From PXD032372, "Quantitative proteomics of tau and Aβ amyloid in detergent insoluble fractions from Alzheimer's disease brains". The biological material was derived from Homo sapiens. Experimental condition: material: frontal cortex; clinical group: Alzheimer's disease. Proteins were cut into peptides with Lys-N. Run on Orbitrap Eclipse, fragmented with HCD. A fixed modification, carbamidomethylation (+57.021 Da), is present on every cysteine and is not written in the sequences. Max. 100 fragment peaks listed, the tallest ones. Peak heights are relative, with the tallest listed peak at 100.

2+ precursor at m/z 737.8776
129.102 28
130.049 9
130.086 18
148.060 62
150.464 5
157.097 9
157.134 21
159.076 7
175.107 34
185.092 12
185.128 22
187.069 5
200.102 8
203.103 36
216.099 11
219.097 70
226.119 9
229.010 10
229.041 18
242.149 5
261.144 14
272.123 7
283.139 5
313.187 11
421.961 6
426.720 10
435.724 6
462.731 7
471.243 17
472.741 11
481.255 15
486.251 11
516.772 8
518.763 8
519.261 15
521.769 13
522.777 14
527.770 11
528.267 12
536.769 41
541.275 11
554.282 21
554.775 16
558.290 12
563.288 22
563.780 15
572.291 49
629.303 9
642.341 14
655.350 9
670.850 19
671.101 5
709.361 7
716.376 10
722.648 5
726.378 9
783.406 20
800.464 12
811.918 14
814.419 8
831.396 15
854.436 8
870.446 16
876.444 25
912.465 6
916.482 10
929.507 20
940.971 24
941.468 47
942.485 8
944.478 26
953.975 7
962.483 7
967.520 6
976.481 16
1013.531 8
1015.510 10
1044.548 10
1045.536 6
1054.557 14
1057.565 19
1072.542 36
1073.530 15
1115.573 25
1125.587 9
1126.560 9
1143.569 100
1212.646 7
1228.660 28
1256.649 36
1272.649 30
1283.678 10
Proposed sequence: TTSQQERLQAIAE (confidence 0.99)
Modified residues: none; Elemental formula: C60H103N19O24; Calculated mass: 1473.7423 Da; Cleavages seen: 10 of 12; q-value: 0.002; From protein: Paralemmin-1 (PALM, O75781); Protein's organism: Homo sapiens; Measured neutral mass: 1473.741 Da; Termini: one end was not made by the enzyme
Peak annotations: b10 1143.57; y2 219.10; y1 148.06; b10 2+ 572.29; b9 2+ 536.77; b9 1072.54; b11 1256.65; b2 203.10; a2 175.11; y11 1272.65; a11 1228.66; b8 944.48; a10 1115.57; b10-H2O 2+ 563.29; int. AI 185.13; int. AI-CO 157.13; y8 929.51; y9 1057.57; b10-NH3 2+ 563.78; b7 831.40; b2-H2O 185.09; y7 800.46; b9-NH3 2+ 528.27; int. SQ 216.10; int. LQA 313.19; b8 2+ 472.74; b9-H2O 2+ 527.77; a9 1044.55; a8 916.48; b12-H2O 2+ 655.35; b10-NH3 1126.56; y1-H2O 130.05; int. QA 200.10; b3-H2O 272.12; y8-NH3 912.47; int. LQ 242.15